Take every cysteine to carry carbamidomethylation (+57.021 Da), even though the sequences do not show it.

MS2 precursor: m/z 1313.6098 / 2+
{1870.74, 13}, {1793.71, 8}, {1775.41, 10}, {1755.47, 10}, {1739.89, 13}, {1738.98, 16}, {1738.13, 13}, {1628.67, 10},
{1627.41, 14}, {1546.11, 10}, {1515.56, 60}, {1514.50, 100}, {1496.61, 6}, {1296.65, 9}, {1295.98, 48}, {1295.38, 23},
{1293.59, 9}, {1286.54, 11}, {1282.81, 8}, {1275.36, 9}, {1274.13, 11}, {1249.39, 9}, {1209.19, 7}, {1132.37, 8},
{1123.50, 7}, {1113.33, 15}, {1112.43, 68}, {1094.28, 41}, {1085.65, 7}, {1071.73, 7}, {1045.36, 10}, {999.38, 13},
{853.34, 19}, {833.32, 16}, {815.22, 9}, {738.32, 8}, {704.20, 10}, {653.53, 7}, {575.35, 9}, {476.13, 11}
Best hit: EGGHIVYDQLPTPSSPDESENQAR, probability 90%
Mods: none
Formula: C110H168N32O43
Theoretical neutral mass: 2625.1943 Da
Mass error: +4.1 ppm
Observed mass: 2625.205 Da
Order not shown by the fragments: G2-H4, I5-Y7, D8-Q9, P11-S14, P16-D17, S19-R24
Interpreted peaks:
476.13 → b5-H2O
704.20 → y6
738.32 → b7-H2O
815.22 → y7-H2O
833.32 → y7
853.34 → b8-H2O
999.38 → b9
1045.36 → y9
1112.43 → b10
1113.33 → b10 isotope
1123.50 → y20++
1132.37 → y10
1249.39 → y23++
1293.59 → b12-NH3
1496.61 → y14-H2O
1514.50 → y14
1515.56 → y14 isotope
1793.71 → b17
1870.74 → y17

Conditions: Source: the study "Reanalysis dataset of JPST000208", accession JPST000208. The sample is from Homo sapiens. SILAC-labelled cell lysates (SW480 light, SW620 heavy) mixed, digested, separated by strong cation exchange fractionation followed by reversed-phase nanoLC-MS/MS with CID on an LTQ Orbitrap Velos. Recorded for this sample: material: cultured cells; health: colorectal cancer; mixed cell lines: SW480 (non-metastatic) and SW620 (metastatic). Digestion was done with trypsin. MS instrument: LTQ Orbitrap Velos. Fragments were measured at unit resolution, so match them within 0.5 m/z.